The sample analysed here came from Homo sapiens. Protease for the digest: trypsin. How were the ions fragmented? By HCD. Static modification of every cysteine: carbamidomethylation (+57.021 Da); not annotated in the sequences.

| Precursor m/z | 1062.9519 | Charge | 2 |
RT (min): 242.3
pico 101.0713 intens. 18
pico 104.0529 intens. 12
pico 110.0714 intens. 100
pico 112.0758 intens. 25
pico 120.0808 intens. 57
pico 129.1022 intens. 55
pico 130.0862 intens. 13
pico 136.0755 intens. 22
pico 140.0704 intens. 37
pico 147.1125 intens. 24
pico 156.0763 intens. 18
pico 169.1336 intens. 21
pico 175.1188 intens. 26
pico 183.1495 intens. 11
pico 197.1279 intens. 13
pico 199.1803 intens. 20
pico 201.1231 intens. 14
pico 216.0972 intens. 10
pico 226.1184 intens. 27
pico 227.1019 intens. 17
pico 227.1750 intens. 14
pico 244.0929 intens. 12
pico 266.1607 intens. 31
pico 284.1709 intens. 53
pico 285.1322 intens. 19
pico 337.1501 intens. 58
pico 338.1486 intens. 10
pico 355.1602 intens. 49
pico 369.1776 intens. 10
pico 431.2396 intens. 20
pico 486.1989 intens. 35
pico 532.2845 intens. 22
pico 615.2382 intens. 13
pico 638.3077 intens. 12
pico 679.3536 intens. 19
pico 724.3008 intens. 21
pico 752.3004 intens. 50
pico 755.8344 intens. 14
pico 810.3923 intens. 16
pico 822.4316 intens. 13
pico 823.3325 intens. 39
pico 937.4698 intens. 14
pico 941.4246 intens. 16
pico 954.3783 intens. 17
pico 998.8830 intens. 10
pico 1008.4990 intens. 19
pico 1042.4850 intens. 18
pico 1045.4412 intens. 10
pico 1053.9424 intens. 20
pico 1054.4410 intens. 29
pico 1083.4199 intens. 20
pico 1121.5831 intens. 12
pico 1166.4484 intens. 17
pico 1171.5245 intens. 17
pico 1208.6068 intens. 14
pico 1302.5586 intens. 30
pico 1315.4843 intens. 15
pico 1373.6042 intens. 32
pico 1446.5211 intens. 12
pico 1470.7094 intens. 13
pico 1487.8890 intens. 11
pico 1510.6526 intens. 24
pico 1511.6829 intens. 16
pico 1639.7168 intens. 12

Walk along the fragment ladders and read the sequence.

Given a precursor m/z of 1062.9519 and a charge of 2+, the neutral mass equals 2123.889 Da.

With water plus a proton (19.018) as the starting point, the y ladder from the C-terminus reads:
y1 147.1125: +128.0947 = K
y2 284.1709: +137.0584 = H
y3 431.2396: +147.0687 = F
y4 532.2845: +101.0449 = T
y5 679.3536: +147.0691 = F
y6 810.3923: +131.0387 = M
y7 941.4246: +131.0323 = M
y8 1042.4850: +101.0604 = T
y9 1171.5245: +129.0395 = E
y10 1302.5586: +131.0341 = M
y11 1373.6042: +71.0456 = A
y12 1510.6526: +137.0484 = H
End of the y ladder to MH+: 614.24 = a stretch that the mass alone does not identify

Series: b; read from: N-terminus; start: a proton (1.007):
b1 140.0704: +139.0631 = P with the terminal +42.01
b2 227.1019: +87.0315 = S
b3 355.1602: +128.0583 = Q
b4 486.1989: +131.0387 = M
b5 615.2382: +129.0393 = E
b6 752.3004: +137.0622 = H
b7 823.3325: +71.0321 = A
b8 954.3783: +131.0458 = M
b9 1083.4199: +129.0416 = E

Peptide matched to the spectrum: (+42.01)-PSQMEHAMETMMFTFHK, computed mass 2123.894 Da.

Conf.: 0.99
Peaks accounted for:
imm. Q: 101.0713
imm. M: 104.0529
imm. H: 110.0714
a1: 112.0758
imm. F: 120.0808
y1-H2O: 129.1022
y1-NH3: 130.0862
b1: 140.0704
y1: 147.1125
internal-SQ: 216.0972
b2: 227.1019
y2-H2O: 266.1607
y2: 284.1709
internal-FH: 285.1322
b3-H2O: 337.1501
b3: 355.1602
y3: 431.2396
b4: 486.1989
y4: 532.2845
b5: 615.2382
y5: 679.3536
a6: 724.3008
b6: 752.3004
y12++: 755.8344
y6: 810.3923
b7: 823.3325
y7: 941.4246
b8: 954.3783
y8: 1042.4850
precursor-H2O++: 1053.9424
precursor-NH3++: 1054.4410
b9: 1083.4199
b10-H2O: 1166.4484
y9: 1171.5245
y10: 1302.5586
y11: 1373.6042
y12: 1510.6526
y13: 1639.7168